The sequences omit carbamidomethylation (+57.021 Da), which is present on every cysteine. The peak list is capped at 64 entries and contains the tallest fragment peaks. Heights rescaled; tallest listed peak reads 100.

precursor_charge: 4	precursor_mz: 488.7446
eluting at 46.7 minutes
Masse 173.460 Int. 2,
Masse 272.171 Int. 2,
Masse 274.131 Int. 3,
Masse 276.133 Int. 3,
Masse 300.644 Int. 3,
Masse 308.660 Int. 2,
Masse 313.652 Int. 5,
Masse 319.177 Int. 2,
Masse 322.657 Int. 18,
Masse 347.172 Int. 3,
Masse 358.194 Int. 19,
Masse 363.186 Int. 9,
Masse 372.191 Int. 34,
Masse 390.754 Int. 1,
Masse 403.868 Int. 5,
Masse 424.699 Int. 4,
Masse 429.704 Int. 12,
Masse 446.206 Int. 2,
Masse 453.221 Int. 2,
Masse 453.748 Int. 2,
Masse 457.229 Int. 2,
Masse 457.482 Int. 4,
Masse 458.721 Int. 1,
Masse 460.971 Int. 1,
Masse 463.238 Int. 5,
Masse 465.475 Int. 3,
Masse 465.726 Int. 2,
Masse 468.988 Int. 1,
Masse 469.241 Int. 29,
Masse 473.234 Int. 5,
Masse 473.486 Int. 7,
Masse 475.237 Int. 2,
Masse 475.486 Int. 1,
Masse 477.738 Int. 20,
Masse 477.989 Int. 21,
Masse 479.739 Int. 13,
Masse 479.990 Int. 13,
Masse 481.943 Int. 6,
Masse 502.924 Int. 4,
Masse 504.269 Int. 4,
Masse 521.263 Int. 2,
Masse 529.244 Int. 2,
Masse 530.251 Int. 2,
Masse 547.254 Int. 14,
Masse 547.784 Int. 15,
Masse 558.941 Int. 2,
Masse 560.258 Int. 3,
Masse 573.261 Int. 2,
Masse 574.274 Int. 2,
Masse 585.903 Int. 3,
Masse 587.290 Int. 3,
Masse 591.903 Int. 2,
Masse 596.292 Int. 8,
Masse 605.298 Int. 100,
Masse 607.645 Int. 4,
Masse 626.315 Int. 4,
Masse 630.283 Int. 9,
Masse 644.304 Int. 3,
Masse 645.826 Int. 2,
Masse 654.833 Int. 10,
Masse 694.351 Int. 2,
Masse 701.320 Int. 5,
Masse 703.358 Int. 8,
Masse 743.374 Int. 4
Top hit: MKGETPVN(+0.98)STM(+15.99)SIGQARK
How sure: 90%
Competing matches: none
Modified residues: deamidation on N8 and oxidation on M11
Molecular formula: C79H138N24O29S2
Explained intensity: 61%
Backbone bonds with an ion: 8 of 17
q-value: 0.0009
Protein: Guanine nucleotide-binding protein G(I)/G(S)/G(O) subunit gamma-3 (Gng3, P63216)
Neutral mass: 1950.949 Da
Stretches of unproven order: K2-E4, M11-K18
Explained peaks:
* 274.131 = b5(2+)
* 313.652 = b6-18(2+)
* 322.657 = b6(2+)
* 363.186 = b7-18(2+)
* 372.191 = b7(2+)
* 403.868 = y11(3+)
* 429.704 = b8(2+)
* 446.206 = b4
* 453.748 = y8(2+)
* 469.241 = y13(3+)
* 502.924 = y14(3+)
* 504.269 = y9(2+)
* 529.244 = b5-18
* 547.254 = b5
* 547.784 = y10(2+)
* 596.292 = y11-18(2+)
* 605.298 = y11(2+)
* 607.645 = y17(3+)
* 644.304 = b6
* 645.826 = y12-18(2+)
* 654.833 = y12(2+)
* 694.351 = y13-18(2+)
* 703.358 = y13(2+)
* 743.374 = b7

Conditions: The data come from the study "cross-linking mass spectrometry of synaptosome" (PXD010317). Biological source: Mus musculus. Synaptosomes/microsomes isolated by sucrose-gradient centrifugation, cross-linked with 1 mM DSSO, reduced, alkylated, Lys-C/trypsin digested, SCX fractionated; C18 reversed-phase LC on Orbitrap with CID-MS2-MS3-ETD-MS2 acquisition. Sample details: run type: fraction series; strain: C57BL/6; material: hippocampus; extract: synaptosome fraction; treatment: DSSO cross-linking; fraction: SCX fraction 18. Proteins were cut into peptides with trypsin. Run on LTQ Orbitrap Elite, fragmented with CID.